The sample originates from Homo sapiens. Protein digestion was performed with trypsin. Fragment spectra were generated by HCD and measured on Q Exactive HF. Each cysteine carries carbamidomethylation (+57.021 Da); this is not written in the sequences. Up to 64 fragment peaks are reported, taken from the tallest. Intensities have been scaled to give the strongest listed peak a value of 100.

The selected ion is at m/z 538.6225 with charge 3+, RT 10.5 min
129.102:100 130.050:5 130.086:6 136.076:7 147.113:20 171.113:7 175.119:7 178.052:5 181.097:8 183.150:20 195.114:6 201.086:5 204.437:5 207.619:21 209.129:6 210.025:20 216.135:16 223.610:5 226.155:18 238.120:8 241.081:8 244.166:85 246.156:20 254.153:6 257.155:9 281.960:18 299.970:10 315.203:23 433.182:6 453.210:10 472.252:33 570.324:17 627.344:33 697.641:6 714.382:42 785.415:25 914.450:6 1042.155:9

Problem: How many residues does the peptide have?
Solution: Its length is 16 residues.

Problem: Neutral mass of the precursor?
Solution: 1612.846 Da, calculated as (m/z − 1.00728) × 3.

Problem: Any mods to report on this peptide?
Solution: No, none to report.

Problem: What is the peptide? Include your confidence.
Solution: {"KVSKQEEASGGPTAPK": "99%"}

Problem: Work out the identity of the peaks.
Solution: 147.113 [y1], 244.166 [y2], 257.155 [y5 2+], 570.324 [y6], 627.344 [y7], 714.382 [y8], 785.415 [y9], 914.450 [y10], 315.203 [b3], 129.102 [y1-H2O], 130.086 [y1-NH3], 226.155 [y2-H2O]

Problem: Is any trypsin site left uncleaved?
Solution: Cleavage was missed after K1 and K4, for a total of 2.